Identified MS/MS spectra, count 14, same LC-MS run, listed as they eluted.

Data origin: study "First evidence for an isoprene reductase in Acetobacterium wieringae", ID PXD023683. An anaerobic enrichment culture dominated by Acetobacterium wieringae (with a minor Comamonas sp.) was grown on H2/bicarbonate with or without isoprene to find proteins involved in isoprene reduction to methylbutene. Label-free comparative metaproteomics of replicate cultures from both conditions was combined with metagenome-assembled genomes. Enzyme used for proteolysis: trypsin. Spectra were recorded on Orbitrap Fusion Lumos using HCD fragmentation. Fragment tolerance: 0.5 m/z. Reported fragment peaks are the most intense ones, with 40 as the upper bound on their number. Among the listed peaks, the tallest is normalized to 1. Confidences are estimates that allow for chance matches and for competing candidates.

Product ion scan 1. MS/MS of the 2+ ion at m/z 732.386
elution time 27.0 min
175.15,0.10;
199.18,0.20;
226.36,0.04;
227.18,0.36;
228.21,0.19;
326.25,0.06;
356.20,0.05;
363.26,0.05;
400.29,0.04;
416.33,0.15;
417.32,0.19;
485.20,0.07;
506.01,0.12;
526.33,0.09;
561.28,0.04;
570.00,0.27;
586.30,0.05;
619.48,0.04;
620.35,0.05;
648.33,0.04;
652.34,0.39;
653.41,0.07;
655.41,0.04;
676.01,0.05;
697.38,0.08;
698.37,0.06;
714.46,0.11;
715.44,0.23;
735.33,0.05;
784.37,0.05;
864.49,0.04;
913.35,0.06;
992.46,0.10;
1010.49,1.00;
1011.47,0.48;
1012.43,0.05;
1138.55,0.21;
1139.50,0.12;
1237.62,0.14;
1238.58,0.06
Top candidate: LLVKPEEEYSEK
Posterior probability: 0.99
Other contenders: nothing close
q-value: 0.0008 | Neutral mass: 1462.757 Da | Stretches of unproven order: S10-K12
Identified fragments:
y3 363.26
y4 526.33
y5 655.41
y6 784.37
y7 913.35
y8 1010.49
y8²⁺ 506.01
y9 1138.55
y9²⁺ 570.00
y10 1237.62
y10²⁺ 619.48
y11²⁺ 676.01
b2 227.18
b3 326.25
y8-H2O 992.46
a2 199.18
y8 13C 1011.47
y9 13C 1139.50
y10 13C 1238.58

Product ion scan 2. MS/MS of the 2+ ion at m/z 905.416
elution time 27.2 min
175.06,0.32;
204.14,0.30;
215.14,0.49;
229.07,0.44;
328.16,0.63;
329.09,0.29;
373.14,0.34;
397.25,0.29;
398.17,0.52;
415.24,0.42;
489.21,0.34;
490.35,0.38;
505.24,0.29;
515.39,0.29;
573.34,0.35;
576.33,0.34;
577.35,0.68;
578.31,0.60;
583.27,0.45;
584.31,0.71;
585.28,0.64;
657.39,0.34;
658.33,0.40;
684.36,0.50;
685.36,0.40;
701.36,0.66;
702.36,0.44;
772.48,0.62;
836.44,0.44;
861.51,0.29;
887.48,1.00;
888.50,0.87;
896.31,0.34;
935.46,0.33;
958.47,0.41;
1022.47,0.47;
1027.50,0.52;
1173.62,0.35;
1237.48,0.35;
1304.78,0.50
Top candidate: IEENSSQSVAM[Oxidation]LSENR
Posterior probability: 0.90
Other contenders: nothing close
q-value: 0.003 | Neutral mass: 1808.817 Da | Stretches of unproven order: I1-S5, S6-Q7, A10-L12, S13-N15
Identified fragments:
y1 175.06
y4 505.24
y7 836.44
y8 935.46
y9 1022.47
y11 1237.48
b5 573.34
b10-H2O 1027.50
a2 215.14
precursor-H2O²⁺ 896.31

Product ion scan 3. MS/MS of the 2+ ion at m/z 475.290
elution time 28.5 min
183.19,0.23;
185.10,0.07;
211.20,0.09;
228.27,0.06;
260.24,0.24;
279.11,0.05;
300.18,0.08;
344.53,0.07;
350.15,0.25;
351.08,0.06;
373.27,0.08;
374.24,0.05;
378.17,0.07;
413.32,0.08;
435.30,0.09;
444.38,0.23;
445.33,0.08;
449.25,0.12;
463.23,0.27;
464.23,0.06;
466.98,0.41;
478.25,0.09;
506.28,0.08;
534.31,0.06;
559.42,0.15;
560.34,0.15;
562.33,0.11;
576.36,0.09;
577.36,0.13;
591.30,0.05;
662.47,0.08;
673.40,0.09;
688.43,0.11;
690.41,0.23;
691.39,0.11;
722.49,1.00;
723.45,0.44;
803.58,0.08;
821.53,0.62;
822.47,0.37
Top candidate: KVYDALLK
Posterior probability: 0.99
Other contenders: nothing close
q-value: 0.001 | Neutral mass: 948.565 Da | Stretches of unproven order: L7-K8
Identified fragments:
y2 260.24
y4 444.38
y5 559.42
y6 722.49
y7 821.53
b2 228.27
b4 506.28
b5 577.36
b6 690.41
b2-NH3 211.20
b6-NH3 673.40
a6 662.47
b3-H2O or y3 373.27
y4 13C 445.33
b6 13C 691.39
y6 13C 723.45
y7 13C 822.47

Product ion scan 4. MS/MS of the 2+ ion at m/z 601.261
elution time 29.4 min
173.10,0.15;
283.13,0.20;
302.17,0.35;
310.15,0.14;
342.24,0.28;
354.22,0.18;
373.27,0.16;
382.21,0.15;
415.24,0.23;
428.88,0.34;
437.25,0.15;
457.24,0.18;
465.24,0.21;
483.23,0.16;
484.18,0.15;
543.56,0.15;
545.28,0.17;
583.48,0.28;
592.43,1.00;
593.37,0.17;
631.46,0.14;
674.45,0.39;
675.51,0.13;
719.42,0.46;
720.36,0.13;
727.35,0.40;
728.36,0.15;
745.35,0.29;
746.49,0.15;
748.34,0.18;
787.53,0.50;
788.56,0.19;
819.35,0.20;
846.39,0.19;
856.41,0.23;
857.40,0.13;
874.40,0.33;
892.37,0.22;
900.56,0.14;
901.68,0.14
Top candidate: ESEHFDFYK
Posterior probability: 0.95
Other contenders: nothing close
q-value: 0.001 | Neutral mass: 1200.507 Da | Stretches of unproven order: E1-E3, F5-D6, Y8-K9
Identified fragments:
y2 310.15
y3 457.24
y5 719.42
y6 856.41
y6²⁺ 428.88
b4 483.23
b6 745.35
b7 892.37
b4-H2O 465.24
b6-H2O 727.35
b7-H2O 874.40
precursor-H2O²⁺ 592.43
y5 13C 720.36
b6-H2O 13C 728.36
b6 13C 746.49
y6 13C 857.40

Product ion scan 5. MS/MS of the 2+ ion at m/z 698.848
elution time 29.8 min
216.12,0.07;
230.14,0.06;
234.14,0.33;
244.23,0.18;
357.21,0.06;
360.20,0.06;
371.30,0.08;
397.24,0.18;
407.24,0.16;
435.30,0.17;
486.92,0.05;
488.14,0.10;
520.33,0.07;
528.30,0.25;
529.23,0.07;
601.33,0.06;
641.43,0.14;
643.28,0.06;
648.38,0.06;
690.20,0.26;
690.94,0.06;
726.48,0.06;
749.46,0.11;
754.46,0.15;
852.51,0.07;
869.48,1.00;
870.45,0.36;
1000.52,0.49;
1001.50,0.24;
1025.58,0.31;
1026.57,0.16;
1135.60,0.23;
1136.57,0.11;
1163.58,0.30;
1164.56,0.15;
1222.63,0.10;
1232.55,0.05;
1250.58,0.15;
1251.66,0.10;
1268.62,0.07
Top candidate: NRQELLDMYSK
Posterior probability: 0.99
Other contenders: nothing close
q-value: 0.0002 | Neutral mass: 1395.681 Da | Stretches of unproven order: N1-E4, D7-M8
Identified fragments:
y2 234.14
y3 397.24
y5 643.28
y7 869.48
b5 641.43
b6 754.46
b8 1000.52
b9 1163.58
b10 1250.58
y2-H2O 216.12
b10-H2O 1232.55
a3 371.30
a6 726.48
a9 1135.60
a10 1222.63
y7²⁺ or b7²⁺ 435.30
y4 or b4 528.30
precursor-H2O²⁺ 690.20
y7 13C 870.45
b8 13C 1001.50
b9 13C 1164.56
b10 13C 1251.66

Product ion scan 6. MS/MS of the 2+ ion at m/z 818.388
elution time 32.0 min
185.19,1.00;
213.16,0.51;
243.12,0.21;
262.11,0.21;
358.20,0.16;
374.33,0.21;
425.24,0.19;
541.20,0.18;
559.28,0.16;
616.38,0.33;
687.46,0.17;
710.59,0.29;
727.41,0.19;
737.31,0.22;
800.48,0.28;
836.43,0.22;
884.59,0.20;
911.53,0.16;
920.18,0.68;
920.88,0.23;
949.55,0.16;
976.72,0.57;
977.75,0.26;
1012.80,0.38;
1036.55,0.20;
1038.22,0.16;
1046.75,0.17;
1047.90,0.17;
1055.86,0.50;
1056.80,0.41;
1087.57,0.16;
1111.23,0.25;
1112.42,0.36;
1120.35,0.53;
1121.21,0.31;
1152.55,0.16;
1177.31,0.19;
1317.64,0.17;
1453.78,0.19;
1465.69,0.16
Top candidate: TDYGYHVIYVYDK
Posterior probability: 0.99
Other contenders: nothing close
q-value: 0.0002 | Neutral mass: 1634.761 Da | Stretches of unproven order: T1-D2, Y3-Y5, D12-K13
Identified fragments:
y2 262.11
y3 425.24
y5 687.46
y6 800.48
y8 1036.55
y11²⁺ 710.59
b6 737.31
b7 836.43
b8 949.55
b9 1112.42

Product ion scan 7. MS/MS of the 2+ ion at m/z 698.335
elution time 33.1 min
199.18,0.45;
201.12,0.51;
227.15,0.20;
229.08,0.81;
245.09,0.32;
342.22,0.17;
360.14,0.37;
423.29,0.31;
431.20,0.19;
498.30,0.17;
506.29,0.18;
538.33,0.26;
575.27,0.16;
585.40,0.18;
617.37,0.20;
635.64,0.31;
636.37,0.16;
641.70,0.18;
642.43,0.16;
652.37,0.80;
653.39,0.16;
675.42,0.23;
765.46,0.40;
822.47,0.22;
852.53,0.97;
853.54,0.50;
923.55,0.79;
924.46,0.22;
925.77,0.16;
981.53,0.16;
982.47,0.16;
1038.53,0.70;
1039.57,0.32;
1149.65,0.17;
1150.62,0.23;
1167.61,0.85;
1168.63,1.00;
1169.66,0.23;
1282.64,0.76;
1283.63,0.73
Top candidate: IDEDASINDYLK
Posterior probability: 0.99
Other contenders: nothing close
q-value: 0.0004 | Neutral mass: 1394.655 Da | Stretches of unproven order: Y10-K12
Identified fragments:
y3 423.29
y4 538.33
y5 652.37
y6 765.46
y7 852.53
y8 923.55
y9 1038.53
y10 1167.61
y11 1282.64
y11²⁺ 641.70
b2 229.08
y10-H2O 1149.65
y10-NH3 1150.62
y10-H2O²⁺ 575.27
a2 201.12
y5 13C 653.39
y7 13C 853.54
y8 13C 924.46
y9 13C 1039.57
y11 13C 1283.63

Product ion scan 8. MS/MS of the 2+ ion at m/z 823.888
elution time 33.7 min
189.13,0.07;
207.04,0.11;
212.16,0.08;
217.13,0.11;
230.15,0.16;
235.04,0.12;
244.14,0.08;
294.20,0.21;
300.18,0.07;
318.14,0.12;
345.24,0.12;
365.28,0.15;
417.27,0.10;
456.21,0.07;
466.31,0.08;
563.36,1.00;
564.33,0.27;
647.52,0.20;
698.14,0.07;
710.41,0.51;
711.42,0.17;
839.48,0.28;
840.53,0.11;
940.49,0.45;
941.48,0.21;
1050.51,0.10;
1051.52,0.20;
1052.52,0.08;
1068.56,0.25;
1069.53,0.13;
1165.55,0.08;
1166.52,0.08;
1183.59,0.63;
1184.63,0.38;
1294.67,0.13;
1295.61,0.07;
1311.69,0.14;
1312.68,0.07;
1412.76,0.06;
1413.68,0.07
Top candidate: FSTQDQTEFPTAFK
Posterior probability: 0.99
Other contenders: nothing close
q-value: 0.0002 | Neutral mass: 1645.761 Da | Stretches of unproven order: F1-S2, F13-K14
Identified fragments:
y2 294.20
y3 365.28
y4 466.31
y5 563.36
y6 710.41
y7 839.48
y8 940.49
y9 1068.56
y10 1183.59
y11 1311.69
y12 1412.76
b2 235.04
y9-H2O 1050.51
y9-NH3 1051.52
y10-H2O 1165.55
y10-NH3 1166.52
y11-NH3 1294.67
y11-H2O²⁺ 647.52
b2-H2O 217.13
b3-H2O 318.14
a2 207.04
y5 13C 564.33
y6 13C 711.42
y7 13C 840.53
y8 13C 941.48
y9-NH3 13C 1052.52
y9 13C 1069.53
y10 13C 1184.63
y11-NH3 13C 1295.61
y11 13C 1312.68

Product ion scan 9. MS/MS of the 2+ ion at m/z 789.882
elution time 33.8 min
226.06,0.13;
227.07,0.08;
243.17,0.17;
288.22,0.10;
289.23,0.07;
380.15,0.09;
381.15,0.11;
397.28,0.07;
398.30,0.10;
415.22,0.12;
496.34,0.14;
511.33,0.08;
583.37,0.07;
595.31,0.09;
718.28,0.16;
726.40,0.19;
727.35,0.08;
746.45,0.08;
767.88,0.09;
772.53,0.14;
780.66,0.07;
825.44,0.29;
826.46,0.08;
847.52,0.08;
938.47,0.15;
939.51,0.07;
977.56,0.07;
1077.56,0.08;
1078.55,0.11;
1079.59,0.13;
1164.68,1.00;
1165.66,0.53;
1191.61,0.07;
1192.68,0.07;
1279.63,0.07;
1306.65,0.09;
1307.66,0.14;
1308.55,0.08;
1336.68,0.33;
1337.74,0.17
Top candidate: NQGDPEIVMVTYGR
Posterior probability: 0.99
Other contenders: nothing close
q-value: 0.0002 | Neutral mass: 1577.749 Da | Stretches of unproven order: N1-Q2, P5-E6, T11-R14
Identified fragments:
y4 496.34
y5 595.31
y6 726.40
y7 825.44
y8 938.47
y10 1164.68
y11 1279.63
y12 1336.68
b2 243.17
b4 415.22
b2-NH3 226.06
b4-H2O 397.28
b4-NH3 398.30
y6 13C 727.35
y7 13C 826.46
y8 13C 939.51
y10 13C 1165.66
y12 13C 1337.74

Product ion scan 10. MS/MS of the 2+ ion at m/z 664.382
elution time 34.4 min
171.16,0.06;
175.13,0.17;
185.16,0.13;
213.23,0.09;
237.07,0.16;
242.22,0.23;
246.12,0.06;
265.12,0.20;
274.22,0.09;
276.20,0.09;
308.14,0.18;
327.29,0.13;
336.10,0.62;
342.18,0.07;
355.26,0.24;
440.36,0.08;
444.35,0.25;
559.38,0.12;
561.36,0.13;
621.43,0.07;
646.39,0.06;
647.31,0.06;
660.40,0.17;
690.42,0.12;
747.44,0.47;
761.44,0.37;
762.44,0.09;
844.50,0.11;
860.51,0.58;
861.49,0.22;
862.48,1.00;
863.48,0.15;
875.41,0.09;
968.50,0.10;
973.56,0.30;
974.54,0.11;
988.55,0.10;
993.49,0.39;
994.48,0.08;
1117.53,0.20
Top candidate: IGALIVAEGVETR
Posterior probability: 0.99
Other contenders: nothing close
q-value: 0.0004 | Neutral mass: 1326.749 Da | Stretches of unproven order: I1-G2, G9-E11
Identified fragments:
y1 175.13
y2 276.20
y5 561.36
y6 690.42
y7 761.44
y8 860.51
y9 973.56
b2 171.16
b3 242.22
b4 355.26
b7-NH3 621.43
a4 327.29
a5 440.36
y7 13C 762.44
y8 13C 861.49
y9 13C 974.54

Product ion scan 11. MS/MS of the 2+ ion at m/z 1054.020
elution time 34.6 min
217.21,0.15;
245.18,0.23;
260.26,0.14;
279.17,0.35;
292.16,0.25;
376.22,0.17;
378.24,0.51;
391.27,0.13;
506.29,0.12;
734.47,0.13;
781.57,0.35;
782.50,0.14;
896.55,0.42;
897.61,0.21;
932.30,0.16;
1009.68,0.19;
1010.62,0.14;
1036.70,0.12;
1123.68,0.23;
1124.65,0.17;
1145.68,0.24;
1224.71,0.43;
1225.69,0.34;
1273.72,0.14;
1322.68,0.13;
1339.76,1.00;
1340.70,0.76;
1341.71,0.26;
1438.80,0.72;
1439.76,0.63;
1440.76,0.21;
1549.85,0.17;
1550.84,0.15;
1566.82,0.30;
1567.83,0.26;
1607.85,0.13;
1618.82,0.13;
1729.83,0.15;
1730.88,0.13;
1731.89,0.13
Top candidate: MLMIDTEKGEIINDEDLK
Posterior probability: 0.90
Other contenders: nothing close
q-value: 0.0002 | Neutral mass: 2106.025 Da | Stretches of unproven order: M1-L2, D5-E7, G9-D16, L17-K18
Identified fragments:
y2 260.26
y10 1145.68
y11 1273.72
y14 1618.82
y16²⁺ 932.30
b2 245.18
b3 376.22
a2 217.21

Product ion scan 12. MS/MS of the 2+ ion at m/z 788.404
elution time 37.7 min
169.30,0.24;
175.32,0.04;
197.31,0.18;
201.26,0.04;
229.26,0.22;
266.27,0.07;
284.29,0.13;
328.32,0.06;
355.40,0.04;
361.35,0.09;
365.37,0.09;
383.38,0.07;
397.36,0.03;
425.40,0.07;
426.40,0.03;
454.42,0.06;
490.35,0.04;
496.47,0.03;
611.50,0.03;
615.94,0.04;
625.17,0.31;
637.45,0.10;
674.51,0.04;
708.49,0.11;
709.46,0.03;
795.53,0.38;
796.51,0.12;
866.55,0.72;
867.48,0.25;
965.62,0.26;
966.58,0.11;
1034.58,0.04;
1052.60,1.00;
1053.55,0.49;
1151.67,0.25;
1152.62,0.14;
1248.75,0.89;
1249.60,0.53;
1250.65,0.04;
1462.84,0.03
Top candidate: IDVPVSVASAFEGER
Posterior probability: 0.99
Other contenders: nothing close
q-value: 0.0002 | Neutral mass: 1574.793 Da | Stretches of unproven order: G13-E14
Identified fragments:
y1 175.32
y3 361.35
y4 490.35
y5 637.45
y6 708.49
y7 795.53
y8 866.55
y9 965.62
y10 1052.60
y11 1151.67
y12 1248.75
y12²⁺ 625.17
y13²⁺ 674.51
y14 1462.84
b2 229.26
b3 328.32
b4 425.40
b6 611.50
y10-H2O 1034.58
y12-H2O²⁺ 615.94
a2 201.26
a4 397.36
a5 496.47
y6 13C 709.46
y7 13C 796.51
y8 13C 867.48
y9 13C 966.58
y10 13C 1053.55
y11 13C 1152.62
y12 13C 1249.60

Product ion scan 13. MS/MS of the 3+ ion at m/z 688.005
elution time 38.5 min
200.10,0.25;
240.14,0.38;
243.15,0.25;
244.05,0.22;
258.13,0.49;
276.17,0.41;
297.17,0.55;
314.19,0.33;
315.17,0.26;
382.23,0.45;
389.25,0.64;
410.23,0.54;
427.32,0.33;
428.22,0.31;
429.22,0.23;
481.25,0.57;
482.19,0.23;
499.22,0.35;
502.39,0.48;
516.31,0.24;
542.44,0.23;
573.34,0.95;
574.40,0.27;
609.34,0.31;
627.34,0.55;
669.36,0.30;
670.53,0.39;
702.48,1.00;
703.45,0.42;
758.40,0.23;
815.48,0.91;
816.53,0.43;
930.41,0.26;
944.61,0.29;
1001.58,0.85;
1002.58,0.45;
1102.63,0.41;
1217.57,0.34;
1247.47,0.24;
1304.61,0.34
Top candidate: EQGLAQMSDTGELEAIIEK
Posterior probability: 0.99
Other contenders: nothing close
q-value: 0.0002 | Neutral mass: 2060.993 Da | Stretches of unproven order: E1-Q2, G3-A5, E18-K19
Identified fragments:
y2 276.17
y3 389.25
y4 502.39
y5 573.34
y6 702.48
y7 815.48
y8 944.61
y9 1001.58
y10 1102.63
y11 1217.57
y12 1304.61
b2 258.13
b5 499.22
b6 627.34
b7 758.40
b12 1247.47
b2-H2O 240.14
b3-H2O 297.17
b4-H2O 410.23
y11²⁺ or b6-H2O 609.34
y5 13C 574.40
y6 13C 703.45
y7 13C 816.53
y9 13C 1002.58

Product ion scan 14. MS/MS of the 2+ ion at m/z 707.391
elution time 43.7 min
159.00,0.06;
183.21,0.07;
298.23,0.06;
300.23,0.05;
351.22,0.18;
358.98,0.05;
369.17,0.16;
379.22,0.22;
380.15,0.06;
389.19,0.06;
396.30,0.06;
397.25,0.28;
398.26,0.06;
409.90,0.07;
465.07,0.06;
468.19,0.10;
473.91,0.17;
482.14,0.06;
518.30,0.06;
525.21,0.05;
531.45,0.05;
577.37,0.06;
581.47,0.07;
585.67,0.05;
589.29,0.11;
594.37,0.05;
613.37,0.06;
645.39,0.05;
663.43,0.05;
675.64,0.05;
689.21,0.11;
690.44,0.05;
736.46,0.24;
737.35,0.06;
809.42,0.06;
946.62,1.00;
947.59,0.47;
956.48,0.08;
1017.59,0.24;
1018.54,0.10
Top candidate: [Gln->pyro-Glu]-QVSVAPLFAETIR
Posterior probability: 0.99
Other contenders: nothing close
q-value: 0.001 | Neutral mass: 1412.767 Da | Stretches of unproven order: Q1-S3, P6-L7, T11-R13
Identified fragments:
y3 389.19
y4 518.30
y5 589.29
y6 736.46
y8 946.62
y8²⁺ 473.91
y9 1017.59
b3 298.23
b4 397.25
b5 468.19
b4-H2O 379.22
a2 183.21
a4 or y6²⁺ 369.17
b4 13C 398.26
y6 13C 737.35
y8 13C 947.59
y9 13C 1018.54